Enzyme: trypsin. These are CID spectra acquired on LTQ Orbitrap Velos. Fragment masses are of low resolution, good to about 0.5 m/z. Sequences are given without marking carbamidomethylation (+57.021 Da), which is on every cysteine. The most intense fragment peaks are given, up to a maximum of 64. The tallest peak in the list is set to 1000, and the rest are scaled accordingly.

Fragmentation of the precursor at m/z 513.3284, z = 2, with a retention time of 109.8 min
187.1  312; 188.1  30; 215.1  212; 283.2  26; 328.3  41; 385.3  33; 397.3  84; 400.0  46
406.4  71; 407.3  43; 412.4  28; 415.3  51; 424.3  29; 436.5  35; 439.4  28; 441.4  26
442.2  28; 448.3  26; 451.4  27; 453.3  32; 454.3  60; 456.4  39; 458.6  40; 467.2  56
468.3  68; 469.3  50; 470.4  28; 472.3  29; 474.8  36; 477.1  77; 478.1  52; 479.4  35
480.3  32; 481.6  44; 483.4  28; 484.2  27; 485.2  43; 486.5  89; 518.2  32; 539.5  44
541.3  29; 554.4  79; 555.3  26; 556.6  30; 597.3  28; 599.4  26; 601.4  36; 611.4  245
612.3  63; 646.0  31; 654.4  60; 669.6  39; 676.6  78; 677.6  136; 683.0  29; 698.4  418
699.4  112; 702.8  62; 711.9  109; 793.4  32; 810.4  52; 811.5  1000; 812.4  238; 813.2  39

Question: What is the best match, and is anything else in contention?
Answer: TILSGFIIR[+6.0201] [confident]

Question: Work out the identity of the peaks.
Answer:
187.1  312 a2; 188.1  30 unknown; 215.1  212 b2; 283.2  26 unknown; 328.3  41 b3; 385.3  33 unknown; 397.3  84 b4-H2O or y7-H2O++; 400.0  46 unknown
406.4  71 unknown; 407.3  43 y3; 412.4  28 unknown; 415.3  51 b4; 424.3  29 unknown; 436.5  35 unknown; 439.4  28 unknown; 441.4  26 unknown
442.2  28 unknown; 448.3  26 unknown; 451.4  27 unknown; 453.3  32 unknown; 454.3  60 b5-H2O; 456.4  39 unknown; 458.6  40 unknown; 467.2  56 unknown
468.3  68 unknown; 469.3  50 unknown; 470.4  28 unknown; 472.3  29 b5; 474.8  36 unknown; 477.1  77 unknown; 478.1  52 unknown; 479.4  35 unknown
480.3  32 unknown; 481.6  44 unknown; 483.4  28 unknown; 484.2  27 unknown; 485.2  43 unknown; 486.5  89 unknown; 518.2  32 unknown; 539.5  44 unknown
541.3  29 unknown; 554.4  79 y4; 555.3  26 y4 iso1; 556.6  30 unknown; 597.3  28 unknown; 599.4  26 unknown; 601.4  36 unknown; 611.4  245 y5
612.3  63 y5 iso1; 646.0  31 unknown; 654.4  60 unknown; 669.6  39 unknown; 676.6  78 unknown; 677.6  136 unknown; 683.0  29 unknown; 698.4  418 y6
699.4  112 y6 iso1; 702.8  62 unknown; 711.9  109 unknown; 793.4  32 unknown; 810.4  52 unknown; 811.5  1000 y7; 812.4  238 y7 iso1; 813.2  39 unknown

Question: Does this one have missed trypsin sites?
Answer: No.

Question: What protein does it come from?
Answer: H(+)/Cl(-) exchange transporter 3 (CLCN3, P51790), residues 246 to 254; number of other genes with the same peptide: 2.

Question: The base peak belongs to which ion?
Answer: m/z 811.5 represents y7, namely the last 7 residues (LSGFIIR), charge 1+.